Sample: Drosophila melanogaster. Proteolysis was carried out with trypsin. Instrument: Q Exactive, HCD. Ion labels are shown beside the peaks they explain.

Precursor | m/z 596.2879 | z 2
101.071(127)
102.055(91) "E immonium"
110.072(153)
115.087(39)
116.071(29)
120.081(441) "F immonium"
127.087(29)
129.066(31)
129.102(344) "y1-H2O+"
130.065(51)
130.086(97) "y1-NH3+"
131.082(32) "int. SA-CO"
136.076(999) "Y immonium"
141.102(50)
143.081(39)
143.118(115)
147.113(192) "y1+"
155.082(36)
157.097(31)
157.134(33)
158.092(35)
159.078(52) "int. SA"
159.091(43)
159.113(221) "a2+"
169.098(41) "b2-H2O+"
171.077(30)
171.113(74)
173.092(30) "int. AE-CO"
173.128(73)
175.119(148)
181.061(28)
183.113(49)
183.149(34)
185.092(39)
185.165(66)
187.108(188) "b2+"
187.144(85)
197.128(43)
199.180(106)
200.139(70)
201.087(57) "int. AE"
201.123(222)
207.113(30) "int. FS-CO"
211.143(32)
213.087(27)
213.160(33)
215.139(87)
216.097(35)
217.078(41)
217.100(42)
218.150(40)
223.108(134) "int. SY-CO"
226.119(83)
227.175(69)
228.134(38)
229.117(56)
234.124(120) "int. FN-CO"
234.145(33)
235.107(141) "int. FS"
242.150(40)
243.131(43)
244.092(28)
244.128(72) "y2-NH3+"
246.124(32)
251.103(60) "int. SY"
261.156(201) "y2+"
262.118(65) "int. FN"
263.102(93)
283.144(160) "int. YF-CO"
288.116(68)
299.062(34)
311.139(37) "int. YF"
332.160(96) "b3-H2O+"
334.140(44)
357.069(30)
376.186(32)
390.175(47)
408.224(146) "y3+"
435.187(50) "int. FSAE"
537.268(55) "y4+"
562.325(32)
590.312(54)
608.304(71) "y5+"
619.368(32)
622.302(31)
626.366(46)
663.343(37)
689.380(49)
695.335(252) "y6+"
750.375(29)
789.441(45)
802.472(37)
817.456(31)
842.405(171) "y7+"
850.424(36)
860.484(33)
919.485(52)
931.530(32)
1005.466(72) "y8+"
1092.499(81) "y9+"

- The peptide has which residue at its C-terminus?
  Lysine, written K.

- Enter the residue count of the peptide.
  Residues: 10.

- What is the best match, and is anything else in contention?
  {"VSYFSAEFNK": "99%"}

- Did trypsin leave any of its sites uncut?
  Missed sites: 0.

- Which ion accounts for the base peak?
  The identity of the m/z 136.076 peak is Y immonium: the immonium ion of tyrosine.

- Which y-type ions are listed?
  y1, y2, y3, y4, y5, y6, y7, y8 and y9.